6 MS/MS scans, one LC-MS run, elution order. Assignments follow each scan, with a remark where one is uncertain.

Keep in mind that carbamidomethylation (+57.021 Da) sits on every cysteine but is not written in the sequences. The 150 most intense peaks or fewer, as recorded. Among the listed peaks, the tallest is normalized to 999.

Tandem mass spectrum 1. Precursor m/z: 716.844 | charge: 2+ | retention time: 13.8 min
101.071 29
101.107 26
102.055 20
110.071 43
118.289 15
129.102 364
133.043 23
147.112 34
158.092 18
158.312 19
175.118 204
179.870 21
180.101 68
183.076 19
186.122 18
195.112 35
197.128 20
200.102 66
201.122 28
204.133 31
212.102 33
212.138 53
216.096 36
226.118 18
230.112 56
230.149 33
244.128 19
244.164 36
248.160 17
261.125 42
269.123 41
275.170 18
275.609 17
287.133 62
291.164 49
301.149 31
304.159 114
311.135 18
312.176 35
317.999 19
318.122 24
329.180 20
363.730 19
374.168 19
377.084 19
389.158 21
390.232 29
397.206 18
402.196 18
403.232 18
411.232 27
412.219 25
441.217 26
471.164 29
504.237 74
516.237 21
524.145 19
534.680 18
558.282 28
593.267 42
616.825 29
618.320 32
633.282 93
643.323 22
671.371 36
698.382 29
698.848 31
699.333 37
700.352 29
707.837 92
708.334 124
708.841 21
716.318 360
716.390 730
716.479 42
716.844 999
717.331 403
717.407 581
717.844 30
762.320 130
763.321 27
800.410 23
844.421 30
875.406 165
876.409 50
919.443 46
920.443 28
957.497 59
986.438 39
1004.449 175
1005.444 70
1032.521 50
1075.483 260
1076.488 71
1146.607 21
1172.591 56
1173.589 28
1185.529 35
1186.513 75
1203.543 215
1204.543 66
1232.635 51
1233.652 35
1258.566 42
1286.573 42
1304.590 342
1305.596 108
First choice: none found
Precursor neutral mass: 1431.673 Da

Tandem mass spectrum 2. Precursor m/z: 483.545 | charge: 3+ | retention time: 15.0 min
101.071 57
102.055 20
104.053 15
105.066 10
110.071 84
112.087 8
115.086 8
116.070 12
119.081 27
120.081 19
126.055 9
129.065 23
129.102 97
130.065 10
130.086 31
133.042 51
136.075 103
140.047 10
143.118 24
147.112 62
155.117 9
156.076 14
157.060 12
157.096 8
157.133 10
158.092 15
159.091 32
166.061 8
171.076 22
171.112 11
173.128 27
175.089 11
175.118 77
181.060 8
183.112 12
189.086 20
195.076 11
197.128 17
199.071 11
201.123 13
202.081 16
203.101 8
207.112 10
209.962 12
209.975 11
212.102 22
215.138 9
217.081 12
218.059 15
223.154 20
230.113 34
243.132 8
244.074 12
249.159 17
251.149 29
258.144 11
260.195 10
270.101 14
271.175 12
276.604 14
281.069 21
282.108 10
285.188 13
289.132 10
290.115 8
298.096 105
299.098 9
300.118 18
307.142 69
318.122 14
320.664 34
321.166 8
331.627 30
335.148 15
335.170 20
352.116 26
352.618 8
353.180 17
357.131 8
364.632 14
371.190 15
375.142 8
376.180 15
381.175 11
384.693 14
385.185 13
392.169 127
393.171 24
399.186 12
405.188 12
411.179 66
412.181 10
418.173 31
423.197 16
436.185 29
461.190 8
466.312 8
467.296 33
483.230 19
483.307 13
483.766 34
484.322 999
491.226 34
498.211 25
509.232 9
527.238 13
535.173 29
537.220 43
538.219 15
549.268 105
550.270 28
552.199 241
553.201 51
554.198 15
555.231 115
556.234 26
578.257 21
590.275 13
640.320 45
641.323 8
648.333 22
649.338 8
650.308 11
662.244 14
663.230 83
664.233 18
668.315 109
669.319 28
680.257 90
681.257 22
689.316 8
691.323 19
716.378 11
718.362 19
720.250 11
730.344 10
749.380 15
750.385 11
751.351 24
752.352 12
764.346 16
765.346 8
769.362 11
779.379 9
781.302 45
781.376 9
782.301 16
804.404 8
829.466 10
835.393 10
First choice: CHLSGITQCGCR (confidence 99%)
Elemental formula: C55H93N21O19S3
Precursor neutral mass: 1447.613 Da
Matched peaks:
ion	m/z
imm Q	101.071
imm H	110.071
imm R-NH3	112.087
a1	133.042
int GI-CO	143.118
y1-NH3	158.092
int GI	171.112
int LS-CO	173.128
y1	175.118
int LS-H2O	183.112
int IT-H2O	197.128
int LS	201.123
int TQ-H2O	212.102
int IT	215.138
int CG	218.059
int HL-CO	223.154
int TQ	230.113
int HL	251.149
int LSG	258.144
a2	270.101
y4²⁺	276.604
b2	298.096
b2 M+1	299.098
y2-NH3	318.122
y2	335.148
y3-NH3	375.142
b7-H2O²⁺	376.180
b7²⁺	385.185
y3	392.169
y3 M+1	393.171
b3	411.179
b3 M+1	412.181
b4	498.211
a5	527.238
y4-NH3	535.173
b5-H2O	537.220
b5-H2O M+1	538.219
y4	552.199
y4 M+1	553.201
b5	555.231
b5 M+1	556.234
a6	640.320
a6 M+1	641.323
b6-H2O	650.308
y5-NH3	663.230
y5-NH3 M+1	664.233
b6	668.315
b6 M+1	669.319
y5	680.257
y5 M+1	681.257
b7-H2O	751.351
b7-H2O M+1	752.352
b7	769.362
y6	781.302
y6 M+1	782.301

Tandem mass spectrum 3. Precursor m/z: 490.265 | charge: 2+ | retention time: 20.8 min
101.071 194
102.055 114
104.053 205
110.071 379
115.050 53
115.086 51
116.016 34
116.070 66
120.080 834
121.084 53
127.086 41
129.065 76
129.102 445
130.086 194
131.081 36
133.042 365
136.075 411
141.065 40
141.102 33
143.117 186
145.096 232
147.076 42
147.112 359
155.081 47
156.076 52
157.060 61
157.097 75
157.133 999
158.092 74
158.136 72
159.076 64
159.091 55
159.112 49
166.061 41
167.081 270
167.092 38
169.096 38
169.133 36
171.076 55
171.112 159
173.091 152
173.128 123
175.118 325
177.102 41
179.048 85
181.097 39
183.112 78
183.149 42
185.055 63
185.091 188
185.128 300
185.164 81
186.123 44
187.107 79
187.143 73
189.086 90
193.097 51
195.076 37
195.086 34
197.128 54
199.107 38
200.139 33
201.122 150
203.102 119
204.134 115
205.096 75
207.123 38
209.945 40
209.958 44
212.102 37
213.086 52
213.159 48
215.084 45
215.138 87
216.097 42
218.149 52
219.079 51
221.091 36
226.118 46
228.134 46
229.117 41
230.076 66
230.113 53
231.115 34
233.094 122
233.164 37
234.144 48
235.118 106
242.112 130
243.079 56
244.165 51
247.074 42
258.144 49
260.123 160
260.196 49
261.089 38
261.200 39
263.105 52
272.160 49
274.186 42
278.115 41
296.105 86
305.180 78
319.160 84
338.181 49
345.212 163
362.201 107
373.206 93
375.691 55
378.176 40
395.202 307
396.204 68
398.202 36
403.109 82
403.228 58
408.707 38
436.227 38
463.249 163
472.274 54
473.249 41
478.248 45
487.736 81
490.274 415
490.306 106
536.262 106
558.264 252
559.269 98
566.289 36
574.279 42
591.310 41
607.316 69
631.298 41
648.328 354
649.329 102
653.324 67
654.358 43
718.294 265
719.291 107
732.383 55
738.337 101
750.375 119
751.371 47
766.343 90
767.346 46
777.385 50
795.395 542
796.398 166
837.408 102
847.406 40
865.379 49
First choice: AIFGQTGTGK (confidence 99%)
Elemental formula: C43H70N12O14
Protein match: Uncharacterized protein LOC116304716 (LOC116304716, A0A6P8ITL4)
Precursor neutral mass: 978.515 Da
Matched peaks:
ion	m/z
imm Q	101.071
imm F	120.080
imm F M+1	121.084
y1-H2O	129.102
y1-NH3	130.086
y1	147.112
a2	157.133
a2 M+1	158.136
b2	185.128
y2-H2O	186.123
y2-NH3	187.107
y2	204.134
int GTG	216.097
int TGT-H2O	242.112
int TGT	260.123
y3	305.180
y4	362.201
y8²⁺	398.202
y5	463.249
y6-NH3	574.279
y6	591.310
y7-NH3	631.298
y7	648.328
y7 M+1	649.329
y8-H2O	777.385
y8	795.395
y8 M+1	796.398

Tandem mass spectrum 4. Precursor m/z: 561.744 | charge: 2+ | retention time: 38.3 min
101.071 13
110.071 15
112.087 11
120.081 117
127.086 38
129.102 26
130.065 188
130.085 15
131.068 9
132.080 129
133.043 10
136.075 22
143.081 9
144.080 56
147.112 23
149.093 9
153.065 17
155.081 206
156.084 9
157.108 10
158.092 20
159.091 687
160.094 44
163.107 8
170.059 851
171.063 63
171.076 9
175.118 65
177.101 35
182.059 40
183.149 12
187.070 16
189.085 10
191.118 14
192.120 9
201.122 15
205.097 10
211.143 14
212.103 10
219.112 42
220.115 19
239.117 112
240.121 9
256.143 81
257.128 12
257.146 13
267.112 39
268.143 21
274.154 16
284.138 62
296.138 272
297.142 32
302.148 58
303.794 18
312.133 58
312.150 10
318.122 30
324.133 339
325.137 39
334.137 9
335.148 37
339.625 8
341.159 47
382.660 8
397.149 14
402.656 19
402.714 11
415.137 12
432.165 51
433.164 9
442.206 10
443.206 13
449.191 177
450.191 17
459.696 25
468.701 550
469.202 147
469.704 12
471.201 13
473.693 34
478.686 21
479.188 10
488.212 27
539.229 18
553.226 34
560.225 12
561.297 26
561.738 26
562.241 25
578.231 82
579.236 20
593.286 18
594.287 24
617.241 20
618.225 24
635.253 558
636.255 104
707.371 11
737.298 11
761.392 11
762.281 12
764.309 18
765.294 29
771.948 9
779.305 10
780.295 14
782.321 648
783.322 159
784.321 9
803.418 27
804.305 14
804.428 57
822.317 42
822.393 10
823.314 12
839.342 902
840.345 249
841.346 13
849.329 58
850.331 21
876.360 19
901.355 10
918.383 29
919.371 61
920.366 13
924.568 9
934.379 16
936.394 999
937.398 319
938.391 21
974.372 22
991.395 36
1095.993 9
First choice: WPGFGENCR (confidence 99%)
Elemental formula: C49H67N15O14S
Protein match: phosphoenolpyruvate carboxykinase (GTP) (LOC116303070, A0A6P8IMW7)
Precursor neutral mass: 1121.473 Da
Matched peaks:
ion	m/z
imm R-NH3	112.087
imm F	120.081
int PG-CO	127.086
imm C(cam)	133.043
int PG	155.081
int PG M+1	156.084
y1-H2O	157.108
y1-NH3	158.092
imm W	159.091
imm W M+1	160.094
y1	175.118
int GF-CO	177.101
int GE	187.070
int GF	205.097
a2	256.143
a2 M+1	257.146
b2	284.138
int PGF	302.148
y2-NH3	318.122
int FGE	334.137
y2	335.148
b3	341.159
y6-H2O²⁺	382.660
y3-NH3	432.165
y3-NH3 M+1	433.164
y3	449.191
y3 M+1	450.191
y8-H2O²⁺	459.696
y8²⁺	468.701
y8²⁺ M+1	469.202
y8²⁺ M+2	469.704
int PGFGE	488.212
precursor-NH3²⁺	553.226
y4-H2O	560.225
precursor²⁺	561.738
precursor²⁺ M+1	562.241
y4	578.231
y4 M+1	579.236
y5-H2O	617.241
y5-NH3	618.225
y5	635.253
y5 M+1	636.255
y6-H2O	764.309
y6-NH3	765.294
y6	782.321
y6 M+1	783.322
y6 M+2	784.321
y7-NH3	822.317
y7-NH3 M+1	823.314
y7	839.342
y7 M+1	840.345
y7 M+2	841.346
y8-H2O	918.383
y8-NH3	919.371
y8-NH3 M+1	920.366
y8	936.394
y8 M+1	937.398

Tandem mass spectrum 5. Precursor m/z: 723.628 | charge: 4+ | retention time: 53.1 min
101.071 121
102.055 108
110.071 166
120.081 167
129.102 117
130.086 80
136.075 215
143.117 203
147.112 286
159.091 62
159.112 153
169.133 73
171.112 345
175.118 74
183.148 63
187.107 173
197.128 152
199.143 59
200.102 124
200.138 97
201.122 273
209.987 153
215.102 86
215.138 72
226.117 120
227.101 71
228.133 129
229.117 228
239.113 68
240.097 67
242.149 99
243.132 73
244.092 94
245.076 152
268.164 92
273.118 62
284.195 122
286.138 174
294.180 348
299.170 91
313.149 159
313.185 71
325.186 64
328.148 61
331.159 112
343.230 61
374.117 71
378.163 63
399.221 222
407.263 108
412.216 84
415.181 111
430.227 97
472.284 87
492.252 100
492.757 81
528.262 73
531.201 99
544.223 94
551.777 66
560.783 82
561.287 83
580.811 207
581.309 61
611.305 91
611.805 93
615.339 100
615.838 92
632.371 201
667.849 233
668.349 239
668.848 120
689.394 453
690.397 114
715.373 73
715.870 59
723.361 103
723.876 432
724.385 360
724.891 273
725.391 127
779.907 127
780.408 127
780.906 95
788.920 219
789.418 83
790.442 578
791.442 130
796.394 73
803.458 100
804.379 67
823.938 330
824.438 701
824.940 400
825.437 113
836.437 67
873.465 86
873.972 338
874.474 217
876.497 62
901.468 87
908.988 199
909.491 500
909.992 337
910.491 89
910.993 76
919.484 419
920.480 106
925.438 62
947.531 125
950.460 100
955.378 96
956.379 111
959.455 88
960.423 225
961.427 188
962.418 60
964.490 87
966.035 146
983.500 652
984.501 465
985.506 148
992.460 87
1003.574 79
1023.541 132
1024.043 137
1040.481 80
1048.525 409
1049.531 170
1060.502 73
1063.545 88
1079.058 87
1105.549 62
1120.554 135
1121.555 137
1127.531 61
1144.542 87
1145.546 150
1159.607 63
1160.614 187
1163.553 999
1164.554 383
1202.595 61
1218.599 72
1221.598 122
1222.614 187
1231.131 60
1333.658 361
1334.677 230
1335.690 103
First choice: VSGSVGTEQDIAVAQIITHPNYHSPLR with an M+2 precursor (confidence 55%); or VSGSVGTEQDIAVAQ[Deamidated]IITHPNYHSPLR with an M+1 precursor (confidence 45%)
Protein match: LOW QUALITY PROTEIN: MAM and LDL-receptor class A domain-containing protein 2-like (LOC116291549, A0A6P8HPJ0)
Precursor neutral mass: 2890.483 Da (M+2 peak)
Matched peaks for the leading candidate:
ion	m/z
imm Q	101.071
imm E	102.055
imm H	110.071
imm Y	136.075
a2	159.112
y1	175.118
b2	187.107
b3-H2O	226.117
y4-NH3²⁺	228.133
int AVA	242.149
int IAV	284.195
int VAQ	299.170
b4-H2O	313.149
int AQI	313.185
b4	331.159
int DIAV	399.221
b5-H2O	412.216
b5	430.227
y4	472.284
y8²⁺	492.252
y8²⁺ M+1	492.757
y9-H2O²⁺	551.777
y9²⁺	560.783
y9²⁺ M+1	561.287
y10²⁺	611.305
y10²⁺ M+1	611.805
y11²⁺	667.849
y11²⁺ M+1	668.349
y11²⁺ M+2	668.848
y13-NH3²⁺	779.907
y13-NH3²⁺ M+1	780.408
y13-NH3²⁺ M+2	780.906
y14²⁺	823.938
y14²⁺ M+1	824.438
y14²⁺ M+2	824.940
y14²⁺ M+3	825.437
y15²⁺	873.465
y15²⁺ M+1	873.972
y15²⁺ M+2	874.474
y16²⁺	908.988
y16²⁺ M+1	909.491
y16²⁺ M+2	909.992
y16²⁺ M+3	910.491
b10	960.423
b10 M+1	961.427
y8	983.500
y8 M+1	984.501
y8 M+2	985.506
y9	1120.554
y9 M+1	1121.555
b12	1144.542
b12 M+1	1145.546
y10	1221.598

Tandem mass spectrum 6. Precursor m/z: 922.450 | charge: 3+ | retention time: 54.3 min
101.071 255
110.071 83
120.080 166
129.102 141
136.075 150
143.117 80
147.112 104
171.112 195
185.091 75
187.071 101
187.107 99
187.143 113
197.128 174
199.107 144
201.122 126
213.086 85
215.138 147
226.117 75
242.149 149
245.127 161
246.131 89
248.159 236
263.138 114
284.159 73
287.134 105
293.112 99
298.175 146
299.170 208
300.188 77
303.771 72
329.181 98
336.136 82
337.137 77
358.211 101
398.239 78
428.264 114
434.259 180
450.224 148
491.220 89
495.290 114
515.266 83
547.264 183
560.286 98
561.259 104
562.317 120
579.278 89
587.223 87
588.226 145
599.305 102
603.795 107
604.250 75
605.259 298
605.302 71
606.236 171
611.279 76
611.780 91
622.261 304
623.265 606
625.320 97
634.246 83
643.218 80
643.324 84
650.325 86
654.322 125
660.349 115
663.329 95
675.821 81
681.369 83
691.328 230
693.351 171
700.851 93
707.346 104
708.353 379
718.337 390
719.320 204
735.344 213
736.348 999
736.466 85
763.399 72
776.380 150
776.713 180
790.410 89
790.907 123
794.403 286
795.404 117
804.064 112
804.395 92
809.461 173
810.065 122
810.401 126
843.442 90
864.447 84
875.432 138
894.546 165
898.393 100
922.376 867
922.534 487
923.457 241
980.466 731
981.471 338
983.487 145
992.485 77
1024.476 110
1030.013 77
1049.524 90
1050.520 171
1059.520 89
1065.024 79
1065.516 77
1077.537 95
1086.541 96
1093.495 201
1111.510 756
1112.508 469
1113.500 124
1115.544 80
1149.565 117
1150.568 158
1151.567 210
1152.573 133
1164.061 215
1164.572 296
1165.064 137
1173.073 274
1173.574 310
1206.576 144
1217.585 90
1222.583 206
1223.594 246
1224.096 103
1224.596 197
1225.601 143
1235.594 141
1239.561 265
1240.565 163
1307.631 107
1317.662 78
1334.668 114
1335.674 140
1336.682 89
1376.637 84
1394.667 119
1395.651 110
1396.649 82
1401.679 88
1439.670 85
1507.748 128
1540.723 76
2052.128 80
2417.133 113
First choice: GLQVVEHTCSITSLQMGETMQSVTK with an M+1 precursor (confidence 99%)
Elemental formula: C114H194N32O41S3
Protein match: methylmalonate-semialdehyde dehydrogenase (CoA acylating) (LOC116297478, A0A6P8IA40)
Precursor neutral mass: 2764.328 Da (M+1 peak)
Matched peaks:
ion	m/z
imm Q	101.071
imm H	110.071
y1-H2O	129.102
a2	143.117
y1	147.112
b2	171.112
y2	248.159
b3	299.170
int SLQ	329.181
b4	398.239
y4	434.259
y5	562.317
b11-H2O²⁺	603.795
y11-H2O²⁺	611.279
y11-H2O²⁺ M+1	611.780
b12-H2O²⁺	654.322
b12²⁺	663.329
y6	693.351
b7	763.399
y7	794.403
y7 M+1	795.404
b8	864.447
y9	980.466
y9 M+1	981.471
b9	1024.476
b10-H2O	1093.495
b10	1111.510
b10 M+1	1112.508
y11	1239.561
y11 M+1	1240.565
b12-H2O	1307.631
b13-H2O	1394.667
b13-NH3	1395.651
b13-NH3 M+1	1396.649
y13	1439.670
b14-H2O	1507.748
y14	1540.723

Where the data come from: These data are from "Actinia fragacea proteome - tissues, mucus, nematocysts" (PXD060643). The origin of the sample is Actinia fragacea. Sample conditions: extract: SDT buffer protein extract, trypsin digest. Peptides were produced with trypsin as the protease. Measurements were performed with Q Exactive HF as the instrument.